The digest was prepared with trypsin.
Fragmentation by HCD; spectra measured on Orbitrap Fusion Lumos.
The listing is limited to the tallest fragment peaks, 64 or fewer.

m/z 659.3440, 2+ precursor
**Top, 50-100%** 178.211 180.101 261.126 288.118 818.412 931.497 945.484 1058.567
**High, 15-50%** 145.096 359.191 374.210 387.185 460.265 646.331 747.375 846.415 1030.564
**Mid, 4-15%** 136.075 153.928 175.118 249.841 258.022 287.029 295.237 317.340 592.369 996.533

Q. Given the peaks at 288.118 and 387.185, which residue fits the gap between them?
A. Peak-to-peak difference 99.067; matches valine (V), residue mass 99.068.

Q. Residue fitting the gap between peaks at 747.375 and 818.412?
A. That is a gap of 71.037, so it matches alanine (A) (residue mass 71.037).

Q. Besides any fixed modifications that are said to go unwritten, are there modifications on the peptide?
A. None.

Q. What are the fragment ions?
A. 145.096 (a(2)); 175.118 (y(1)); 288.118 (b(3)); 359.191 (a(4)); 387.185 (b(4)); 460.265 (y(3)); 646.331 (y(5)); 747.375 (y(6)); 818.412 (y(7)); 931.497 (y(8)); 1030.564 (y(9))

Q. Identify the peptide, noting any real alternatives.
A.
1) TADVLATADVWR | almost certain, 99%
Apparently also in the isolation window: LM(+15.99)LVDVDADALK/2 at m/z 659.85, with 261.126 (b(2)); 374.210 (b(3)); 846.415 (y(8)); 945.484 (y(9)); 1058.567 (y(10))